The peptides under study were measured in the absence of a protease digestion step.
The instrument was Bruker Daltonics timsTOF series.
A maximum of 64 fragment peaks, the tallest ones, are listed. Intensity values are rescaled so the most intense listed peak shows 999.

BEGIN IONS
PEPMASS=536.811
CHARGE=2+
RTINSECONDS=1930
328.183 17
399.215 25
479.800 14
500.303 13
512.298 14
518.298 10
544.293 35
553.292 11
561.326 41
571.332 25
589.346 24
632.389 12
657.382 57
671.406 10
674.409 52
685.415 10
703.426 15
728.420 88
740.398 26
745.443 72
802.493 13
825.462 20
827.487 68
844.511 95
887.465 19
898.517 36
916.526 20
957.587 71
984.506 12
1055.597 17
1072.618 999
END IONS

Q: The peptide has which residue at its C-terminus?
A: It is arginine (R).

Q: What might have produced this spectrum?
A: DIVALMVRR
Confidence: very strong, 99%

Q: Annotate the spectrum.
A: 561.326: y(4) | 674.409: y(5) | 745.443: y(6) | 844.511: y(7) | 957.587: y(8) | 328.183: b(3) | 399.215: b(4) | 512.298: b(5) | 898.517: b(8) | 544.293: y(4)-17 | 657.382: y(5)-17 | 728.420: y(6)-17 | 827.487: y(7)-17 | 1072.618: parent | 500.303: int LMVR

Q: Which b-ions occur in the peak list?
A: b3, b4, b5 and b8.

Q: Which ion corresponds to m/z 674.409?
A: The signal at m/z 674.409 corresponds to y(5), namely the last 5 residues (LMVRR), charge 1+.